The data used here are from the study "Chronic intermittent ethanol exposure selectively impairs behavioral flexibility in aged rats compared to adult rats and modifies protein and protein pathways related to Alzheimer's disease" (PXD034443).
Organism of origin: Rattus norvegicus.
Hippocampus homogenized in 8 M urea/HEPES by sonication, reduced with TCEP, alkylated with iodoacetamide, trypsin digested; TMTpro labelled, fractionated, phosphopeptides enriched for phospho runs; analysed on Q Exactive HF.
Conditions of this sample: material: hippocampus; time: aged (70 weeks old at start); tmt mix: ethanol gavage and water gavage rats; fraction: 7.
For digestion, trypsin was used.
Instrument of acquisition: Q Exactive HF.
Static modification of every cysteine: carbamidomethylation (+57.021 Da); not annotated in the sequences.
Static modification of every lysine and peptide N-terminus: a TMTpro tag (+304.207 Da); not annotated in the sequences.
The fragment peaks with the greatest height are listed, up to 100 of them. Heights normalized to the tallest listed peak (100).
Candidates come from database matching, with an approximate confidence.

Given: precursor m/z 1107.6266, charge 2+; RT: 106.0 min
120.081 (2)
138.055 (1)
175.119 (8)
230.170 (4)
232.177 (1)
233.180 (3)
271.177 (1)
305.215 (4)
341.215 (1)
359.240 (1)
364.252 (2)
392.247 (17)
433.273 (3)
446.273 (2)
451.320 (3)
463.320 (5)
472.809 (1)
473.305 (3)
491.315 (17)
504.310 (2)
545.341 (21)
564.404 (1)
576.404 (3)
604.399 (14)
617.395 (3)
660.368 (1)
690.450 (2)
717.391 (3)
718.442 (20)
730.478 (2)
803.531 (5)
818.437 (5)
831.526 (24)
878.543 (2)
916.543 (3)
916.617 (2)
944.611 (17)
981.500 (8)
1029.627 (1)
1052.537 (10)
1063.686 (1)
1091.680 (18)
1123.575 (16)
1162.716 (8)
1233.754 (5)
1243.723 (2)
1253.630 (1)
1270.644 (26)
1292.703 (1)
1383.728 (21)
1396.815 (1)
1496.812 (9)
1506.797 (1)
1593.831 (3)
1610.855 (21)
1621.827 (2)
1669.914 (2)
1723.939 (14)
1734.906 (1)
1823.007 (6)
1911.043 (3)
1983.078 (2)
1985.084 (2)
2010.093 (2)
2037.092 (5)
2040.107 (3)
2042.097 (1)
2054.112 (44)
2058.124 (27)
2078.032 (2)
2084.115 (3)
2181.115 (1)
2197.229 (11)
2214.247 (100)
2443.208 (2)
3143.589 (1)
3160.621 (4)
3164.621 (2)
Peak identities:
- 175.119: y1 +R
- 359.240: y3 +AL
- 446.273: y4 +S
- 545.341: y5 +V
- 660.368: y6 +D
- 717.391: y7 +G
- 818.437: y8 +T
- 981.500: y9 +Y
- 1052.537: y10 +A
- 1123.575: y11 +A
- 1270.644: y12 +F
- 1383.728: y13 +L
- 1496.812: y14 +L
- 1610.855: y15 +N
- 1723.939: y16 +I
- 1823.007: y17 +V
- 392.247: b1 +S
- 491.315: b2 +V
- 604.399: b3 +I
- 718.442: b4 +N
- 831.526: b5 +L
- 944.611: b6 +L
- 1091.680: b7 +F
- 1162.716: b8 +A
- 1233.754: b9 +A
- 1396.815: b10 +Y
- 1669.914: b13 +TGD
- 271.177: y2-NH3
- 1593.831: y15-NH3
- 473.305: b2-H2O
- 364.252: a1
- 463.320: a2
- 576.404: a3
- 690.450: a4
- 803.531: a5
- 916.617: a6
- 1063.686: a7
- 2214.247: prec
- 120.081: F immonium
- 305.215: cleaved tag
Candidate: SVINLLFAAYTGDVSALR
Probability correct: 0.99
Modified residues: only the fixed ones
Monoisotopic mass: 2213.2381 Da
Precursor mass error: +0.3 ppm
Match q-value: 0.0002
Source protein: Glutaminase kidney isoform, mitochondrial (Gls, P13264)
Position in protein: 558-575
Species: Rattus norvegicus
Measured neutral mass: 2213.239 Da
Order not fixed by the main ion series: A16-L17